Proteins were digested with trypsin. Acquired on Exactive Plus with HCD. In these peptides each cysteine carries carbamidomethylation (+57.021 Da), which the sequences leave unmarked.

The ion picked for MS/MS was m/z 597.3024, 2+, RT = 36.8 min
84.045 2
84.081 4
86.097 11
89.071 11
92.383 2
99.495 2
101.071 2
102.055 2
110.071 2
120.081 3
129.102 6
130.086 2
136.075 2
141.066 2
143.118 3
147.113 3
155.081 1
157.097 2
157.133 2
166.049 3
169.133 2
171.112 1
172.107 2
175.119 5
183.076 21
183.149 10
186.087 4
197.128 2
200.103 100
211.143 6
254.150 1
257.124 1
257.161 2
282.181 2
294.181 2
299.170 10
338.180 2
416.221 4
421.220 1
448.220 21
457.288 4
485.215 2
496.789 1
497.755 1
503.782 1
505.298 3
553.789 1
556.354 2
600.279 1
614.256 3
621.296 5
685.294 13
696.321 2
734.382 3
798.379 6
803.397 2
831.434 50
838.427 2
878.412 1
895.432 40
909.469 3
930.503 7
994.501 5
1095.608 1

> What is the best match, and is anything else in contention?
AQVPLAEM(+15.99)YR, 0.99

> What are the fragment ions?
y1 at 175.119 | y2 at 338.180 | y3 at 485.215 | y4 at 614.256 | y5 at 685.294 | y6 at 798.379 | y7 at 895.432 | y7^2 at 448.220 | y8 at 994.501 | y8^2 at 497.755 | b2 at 200.103 | b3 at 299.170 | y3-64 at 421.220 | y5-64 at 621.296 | y6-64 at 734.382 | y7-64 at 831.434 | y7-17 at 878.412 | y7-64^2 at 416.221 | y8-64 at 930.503 | b2-17 at 183.076 | a2 at 172.107 | internal VP-28 at 169.133 | internal PL-28 at 183.149 | internal VP at 197.128 | internal PL at 211.143 | internal PLA at 282.181 | imm. E-18 at 84.045 | imm. L/I at 86.097 | imm. Q at 101.071 | imm. E at 102.055 | imm. Y at 136.075

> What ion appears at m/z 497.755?
m/z 497.755, ion y8^2, the last 8 residues (VPLAEMYR), charge 2+.

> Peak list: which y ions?
y1, y2, y3, y4, y5, y6, y7 and y8.